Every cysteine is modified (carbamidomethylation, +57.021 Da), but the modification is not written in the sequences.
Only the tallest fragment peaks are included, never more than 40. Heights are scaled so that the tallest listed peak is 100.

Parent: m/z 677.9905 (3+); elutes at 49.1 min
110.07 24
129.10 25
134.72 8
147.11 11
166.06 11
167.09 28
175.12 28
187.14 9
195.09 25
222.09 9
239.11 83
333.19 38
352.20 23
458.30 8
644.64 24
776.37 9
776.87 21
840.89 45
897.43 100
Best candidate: THLENNRFGGSGSQVDSAR (90%)
Chemical formula: C82H130N30O31; Calculated monoisotopic mass: 2030.9518 Da; Precursor mass error: -1.1 ppm; Intensity explained: 66%; Backbone bonds with an ion: 5 of 18; Organism: Homo sapiens; Measured neutral mass: 2030.950 Da
Assignments: [(175.12, "y1"), (333.19, "y3"), (776.37, "y15++"), (840.89, "y16++"), (897.43, "y17++"), (239.11, "b2"), (352.20, "b3"), (110.07, "imm H")]

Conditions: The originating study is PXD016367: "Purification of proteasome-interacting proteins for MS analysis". The material is from Homo sapiens. Recorded for this sample: strain: HCT116; material: cells; genotype: PSMD6-EGFP-3xFLAG knock-in (homozygous); treatment: formaldehyde cross-linking 0.2%; extract: anti-FLAG pull-down, FLAG peptide elution. Digestion enzyme: trypsin. The instrument was Q Exactive, and the fragmentation method was HCD.